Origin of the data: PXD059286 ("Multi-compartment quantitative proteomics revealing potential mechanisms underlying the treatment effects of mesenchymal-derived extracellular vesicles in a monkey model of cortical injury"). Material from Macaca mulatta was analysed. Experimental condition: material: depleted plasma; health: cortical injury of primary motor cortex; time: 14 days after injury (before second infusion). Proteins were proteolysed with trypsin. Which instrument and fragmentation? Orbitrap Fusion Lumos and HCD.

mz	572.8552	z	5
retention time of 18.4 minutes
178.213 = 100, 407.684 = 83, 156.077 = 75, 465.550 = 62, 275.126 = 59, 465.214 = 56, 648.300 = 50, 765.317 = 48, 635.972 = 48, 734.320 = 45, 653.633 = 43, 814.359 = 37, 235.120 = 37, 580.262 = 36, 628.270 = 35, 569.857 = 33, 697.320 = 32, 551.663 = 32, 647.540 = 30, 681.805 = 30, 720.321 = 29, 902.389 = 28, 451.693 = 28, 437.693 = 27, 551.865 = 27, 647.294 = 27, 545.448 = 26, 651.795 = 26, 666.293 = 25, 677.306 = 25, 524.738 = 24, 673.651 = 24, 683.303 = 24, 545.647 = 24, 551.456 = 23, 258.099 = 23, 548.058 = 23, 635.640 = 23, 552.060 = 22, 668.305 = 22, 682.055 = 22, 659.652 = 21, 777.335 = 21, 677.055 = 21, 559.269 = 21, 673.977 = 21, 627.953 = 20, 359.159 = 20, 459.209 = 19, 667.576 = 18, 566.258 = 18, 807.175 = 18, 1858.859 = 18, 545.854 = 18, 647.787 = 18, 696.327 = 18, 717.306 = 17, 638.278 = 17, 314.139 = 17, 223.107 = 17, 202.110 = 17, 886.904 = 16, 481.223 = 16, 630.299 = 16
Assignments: 156.077 = y1; 717.306 = y6; 359.159 = y6²⁺; 814.359 = y7; 407.684 = y7²⁺; 580.262 = y10²⁺; 697.320 = y12²⁺; 465.214 = y12³⁺; 653.633 = y17³⁺; 545.448 = y23⁵⁺; 275.126 = b2; 765.317 = b6; 902.389 = b7; 451.693 = b7²⁺; 734.320 = b12²⁺; 886.904 = b15²⁺; 566.258 = int PHGHH; 465.550 = y12³⁺ M+1; 545.647 = y23⁵⁺ M+1
Call: HHSHEHHPHGHHPHAHHPHEHGTH
Posterior probability: 90%
PTMs: none
Calculated mass: 2859.2386 Da
Backbone bonds with an ion: 10 of 23
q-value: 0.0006
Order not shown by the fragments: S3-H6, P8-H12, P13-H14, H19-T23